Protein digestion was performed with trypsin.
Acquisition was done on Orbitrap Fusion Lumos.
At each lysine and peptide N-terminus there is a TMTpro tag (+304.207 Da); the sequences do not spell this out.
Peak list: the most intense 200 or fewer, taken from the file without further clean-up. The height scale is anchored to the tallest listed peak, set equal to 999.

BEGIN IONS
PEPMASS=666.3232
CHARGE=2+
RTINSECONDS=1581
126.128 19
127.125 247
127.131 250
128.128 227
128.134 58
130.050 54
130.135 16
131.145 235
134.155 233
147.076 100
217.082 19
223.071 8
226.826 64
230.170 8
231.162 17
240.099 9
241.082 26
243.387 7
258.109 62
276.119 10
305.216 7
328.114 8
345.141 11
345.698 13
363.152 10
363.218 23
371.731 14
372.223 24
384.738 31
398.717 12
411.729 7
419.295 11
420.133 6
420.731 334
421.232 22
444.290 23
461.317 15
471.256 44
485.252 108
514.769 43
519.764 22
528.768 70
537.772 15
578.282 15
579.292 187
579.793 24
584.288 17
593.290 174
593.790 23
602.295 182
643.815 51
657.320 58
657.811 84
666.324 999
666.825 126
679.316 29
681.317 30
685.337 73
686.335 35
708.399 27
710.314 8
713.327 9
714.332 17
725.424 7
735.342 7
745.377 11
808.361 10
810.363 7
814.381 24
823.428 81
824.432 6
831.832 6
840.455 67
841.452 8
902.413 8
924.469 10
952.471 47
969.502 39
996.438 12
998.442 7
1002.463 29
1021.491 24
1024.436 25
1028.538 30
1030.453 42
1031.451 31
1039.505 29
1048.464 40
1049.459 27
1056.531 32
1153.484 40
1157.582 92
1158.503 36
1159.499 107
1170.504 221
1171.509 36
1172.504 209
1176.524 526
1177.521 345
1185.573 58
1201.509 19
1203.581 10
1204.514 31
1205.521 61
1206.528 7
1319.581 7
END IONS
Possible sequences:
1. RYTDESEQ - 0.99
Elemental formula: C49[13C]7H87N13[15N]2O22
Monoisotopic mass: 1330.6326 Da
Matched intensity: 57%
Bond coverage: 6 of 7
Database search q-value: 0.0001
Neutral mass: 1330.632 Da
Annotated peaks: y1 = 147.076, y2 = 276.119, y3 = 363.152, b1 = 461.317, b3 = 725.424, b4 = 840.455, b4 2+ = 420.731, b5 = 969.502, b5 2+ = 485.252, b6 = 1056.531, b6 2+ = 528.768, b7 = 1185.573, b7 2+ = 593.290, y2-H2O = 258.109, y3-H2O = 345.141, b3-NH3 = 708.399, b4-NH3 = 823.428, b4-H2O 2+ = 411.729, b5-NH3 = 952.471, b6-NH3 = 1039.505, b6-H2O 2+ = 519.764, b7-H2O 2+ = 584.288, a6 = 1028.538, a7 = 1157.582, precursor-H2O 2+ = 657.320, precursor-NH3 2+ = 657.811, precursor 2+ = 666.324, cleaved tag = 305.216, reporter ion = 126.128, reporter ion = 127.125, reporter ion = 127.131, reporter ion = 128.128, reporter ion = 128.134, reporter ion = 130.135, reporter ion = 131.145, reporter ion = 134.155, b4 2+ iso1 = 421.232, b7 2+ iso1 = 593.790, precursor 2+ iso1 = 666.825, b4-NH3 iso1 = 824.432, b4 iso1 = 841.452